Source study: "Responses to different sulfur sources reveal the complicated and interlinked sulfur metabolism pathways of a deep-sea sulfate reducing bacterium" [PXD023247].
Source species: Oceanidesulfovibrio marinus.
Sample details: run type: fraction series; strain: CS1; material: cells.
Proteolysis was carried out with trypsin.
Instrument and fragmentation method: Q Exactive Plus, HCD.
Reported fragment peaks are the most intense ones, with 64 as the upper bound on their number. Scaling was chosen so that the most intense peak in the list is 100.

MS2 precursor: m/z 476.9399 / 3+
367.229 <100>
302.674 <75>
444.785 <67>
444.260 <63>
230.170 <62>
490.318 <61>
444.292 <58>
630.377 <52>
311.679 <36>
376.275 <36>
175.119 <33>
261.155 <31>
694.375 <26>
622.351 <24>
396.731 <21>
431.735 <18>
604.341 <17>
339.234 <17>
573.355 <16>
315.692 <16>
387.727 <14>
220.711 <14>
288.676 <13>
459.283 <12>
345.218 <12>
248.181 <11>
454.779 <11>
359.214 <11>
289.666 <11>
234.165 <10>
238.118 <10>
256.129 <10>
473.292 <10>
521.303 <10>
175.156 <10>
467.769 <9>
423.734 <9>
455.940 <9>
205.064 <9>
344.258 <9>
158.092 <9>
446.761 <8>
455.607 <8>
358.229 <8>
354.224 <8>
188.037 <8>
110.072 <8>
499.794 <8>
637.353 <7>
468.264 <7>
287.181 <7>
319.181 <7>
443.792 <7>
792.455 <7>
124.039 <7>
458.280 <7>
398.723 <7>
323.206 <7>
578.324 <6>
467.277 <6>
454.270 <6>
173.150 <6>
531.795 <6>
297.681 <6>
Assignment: [TMT6plex]-HPGTLGM[Oxidation]NK[TMT6plex] 99%
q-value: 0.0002; Measured neutral mass: 1427.798 Da
Ion assignments:
mz,ion
367.229,b_1
302.674,b_4-H2O(2+)
230.170,intact tag
490.318,y_2
630.377,y_4-CH4SO
311.679,b_4(2+)
376.275,y_1
261.155,b_3(2+)
694.375,y_4
622.351,b_4
396.731,b_6(2+)
604.341,b_4-H2O
339.234,a_1
573.355,y_3-CH4SO
387.727,b_6-H2O(2+)
359.214,b_5-H2O(2+)
238.118,int PGT-H2O
256.129,int PGT
473.292,y_2-NH3
521.303,b_3
455.940,precursor-CH4SO(3+) 13C
205.064,int GM[Oxidation]
455.607,precursor-CH4SO(3+)
110.072,immonium H
499.794,y_8-CH4SO(2+)
637.353,y_3
287.181,y_3-CH4SO(2+)
319.181,y_3(2+)
792.455,b_6
531.795,y_8(2+)